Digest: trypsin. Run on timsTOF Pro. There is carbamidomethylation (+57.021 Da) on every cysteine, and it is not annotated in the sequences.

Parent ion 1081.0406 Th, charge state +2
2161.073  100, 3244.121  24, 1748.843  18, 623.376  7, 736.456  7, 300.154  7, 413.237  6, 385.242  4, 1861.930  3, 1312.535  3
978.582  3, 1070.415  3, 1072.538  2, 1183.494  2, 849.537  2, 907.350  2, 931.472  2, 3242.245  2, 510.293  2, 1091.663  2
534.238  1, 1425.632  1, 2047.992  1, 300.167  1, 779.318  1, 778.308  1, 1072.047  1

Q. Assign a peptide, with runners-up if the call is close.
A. IGEIPIIIELYEDEEEEK
Confidence in the match: confident
Alternatives: -

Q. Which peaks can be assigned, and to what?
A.
300.154,b3
385.242,a4
413.237,b4
510.293,b5
534.238,y4
623.376,b6
736.456,b7
778.308,y6
849.537,b8
907.350,y7
931.472,y15++
978.582,b9
1070.415,y8
1072.047,parent-H2O++
1072.538,parent-NH3++
1091.663,b10
1183.494,y9
1312.535,y10
1425.632,y11
1748.843,y14
1861.930,y15
2047.992,y17
2161.073,parent